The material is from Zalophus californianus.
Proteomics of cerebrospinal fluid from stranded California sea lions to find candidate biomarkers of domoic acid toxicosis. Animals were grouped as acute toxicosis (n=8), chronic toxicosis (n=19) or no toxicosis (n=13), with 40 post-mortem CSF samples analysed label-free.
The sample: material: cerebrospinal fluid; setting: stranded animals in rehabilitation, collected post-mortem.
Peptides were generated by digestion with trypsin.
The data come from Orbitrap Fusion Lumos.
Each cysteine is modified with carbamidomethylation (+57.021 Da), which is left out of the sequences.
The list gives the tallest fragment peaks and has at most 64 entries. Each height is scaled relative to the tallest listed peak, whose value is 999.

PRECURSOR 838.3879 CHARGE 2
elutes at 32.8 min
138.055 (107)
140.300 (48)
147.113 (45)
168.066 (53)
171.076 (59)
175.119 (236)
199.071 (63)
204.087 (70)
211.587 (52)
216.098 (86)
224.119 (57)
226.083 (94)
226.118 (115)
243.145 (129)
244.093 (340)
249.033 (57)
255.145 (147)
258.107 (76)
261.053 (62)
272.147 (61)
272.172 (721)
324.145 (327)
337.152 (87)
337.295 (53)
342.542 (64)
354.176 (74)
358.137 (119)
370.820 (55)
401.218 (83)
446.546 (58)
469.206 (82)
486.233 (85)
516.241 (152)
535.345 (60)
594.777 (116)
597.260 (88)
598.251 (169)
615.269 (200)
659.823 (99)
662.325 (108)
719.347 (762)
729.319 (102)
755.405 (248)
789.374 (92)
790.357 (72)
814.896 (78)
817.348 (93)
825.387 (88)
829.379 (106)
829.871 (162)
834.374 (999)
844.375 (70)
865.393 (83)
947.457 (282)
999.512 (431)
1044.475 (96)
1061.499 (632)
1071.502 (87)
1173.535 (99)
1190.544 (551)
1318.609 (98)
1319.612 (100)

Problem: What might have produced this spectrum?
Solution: NENKENIN[Deamidated]GNFEPR
P(correct): 99%

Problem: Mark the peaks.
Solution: y7 at 834.374; y6 at 719.347; y2 at 272.172; y9 at 1061.499; y10 at 1190.544; b2 at 244.093; y8 at 947.457; y1 at 175.119; b5 at 615.269; b5-NH3 at 598.251; precursor-NH3^2 at 829.871; y2-NH3 at 255.145; internal-NK at 243.145; b3 at 358.137; y5 at 662.325; precursor-H2O^2 at 829.379; b6 at 729.319; y11^2 at 659.823; y9-NH3 at 1044.475; b2-H2O at 226.083; y7-NH3 at 817.348; b5-H2O at 597.260; a2 at 216.098; b4 at 486.233; y3 at 401.218; b4-NH3 at 469.206

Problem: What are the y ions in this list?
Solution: y1, y2, y3, y5, y6, y7, y8, y9, y10 and y11.

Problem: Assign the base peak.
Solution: m/z 834.374 is y7: the last 7 residues (NGNFEPR), charge 1+.

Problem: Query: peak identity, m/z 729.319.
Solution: m/z 729.319: b6, the first 6 residues (NENKEN), charge 1+.

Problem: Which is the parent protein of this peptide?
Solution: Autotaxin (ENPP2, A0A6J2B3C0), residues 656 to 669.